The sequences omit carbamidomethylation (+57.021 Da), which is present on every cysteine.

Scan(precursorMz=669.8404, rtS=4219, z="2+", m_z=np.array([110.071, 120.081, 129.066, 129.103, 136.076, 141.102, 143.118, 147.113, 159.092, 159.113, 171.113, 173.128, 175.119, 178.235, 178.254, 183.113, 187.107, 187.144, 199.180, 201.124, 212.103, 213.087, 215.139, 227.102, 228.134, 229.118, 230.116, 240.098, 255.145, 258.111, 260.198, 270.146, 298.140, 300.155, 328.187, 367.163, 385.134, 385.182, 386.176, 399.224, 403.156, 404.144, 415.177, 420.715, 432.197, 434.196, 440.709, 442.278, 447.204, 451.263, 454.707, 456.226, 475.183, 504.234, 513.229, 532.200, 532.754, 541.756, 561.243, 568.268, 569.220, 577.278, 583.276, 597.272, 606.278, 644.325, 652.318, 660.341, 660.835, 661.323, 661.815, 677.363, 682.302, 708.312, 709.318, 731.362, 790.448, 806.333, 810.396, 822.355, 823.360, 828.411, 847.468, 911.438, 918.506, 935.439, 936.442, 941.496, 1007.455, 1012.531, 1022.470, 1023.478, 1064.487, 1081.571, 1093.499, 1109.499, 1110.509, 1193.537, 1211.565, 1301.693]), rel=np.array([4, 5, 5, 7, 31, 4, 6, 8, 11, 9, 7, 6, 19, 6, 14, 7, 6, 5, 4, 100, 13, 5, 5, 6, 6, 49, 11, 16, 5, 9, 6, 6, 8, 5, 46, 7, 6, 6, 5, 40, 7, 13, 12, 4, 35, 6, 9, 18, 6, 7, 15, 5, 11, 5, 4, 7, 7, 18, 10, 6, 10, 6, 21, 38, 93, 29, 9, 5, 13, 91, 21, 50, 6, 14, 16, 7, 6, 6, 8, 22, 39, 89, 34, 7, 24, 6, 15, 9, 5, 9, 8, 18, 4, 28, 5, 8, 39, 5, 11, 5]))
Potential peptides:
* QEYAGLPELYR 99%
Mods: none; Cleavages seen: 7 of 10; Measured neutral mass: 1337.666 Da; Residues the ladder does not order: Q1-E2, P7-E8, L9-Y10
Marked peaks: 136.08 = imm(Y) | 175.12 = y1+ | 230.12 = a2+ | 240.10 = b2-H2O+ | 258.11 = b2+ | 404.14 = b3-NH3+ | 451.26 = y3+ | 475.18 = b4-NH3+ | 532.20 = b5-NH3+ | 660.34 = y5-NH3+ | 660.84 = prec-H2O++ | 661.32 = prec-NH3++ | 677.36 = y5+ | 790.45 = y6+ | 847.47 = y7+ | 918.51 = y8+ | 1081.57 = y9+
Probably mixed in: DISSLNFEPCR (2+), giving 229.12 = b2+ | 561.24 = y4+ | 708.31 = y5+ | 822.36 = y6+ | 935.44 = y7+ | 1022.47 = y8+ | 1109.50 = y9+

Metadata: The material is from Moorella thermoacetica ATCC 39073. Sample conditions: strain: ATCC 39073. The digest was prepared with trypsin. Instrument used: Orbitrap Fusion Lumos. Fragmentation used: HCD.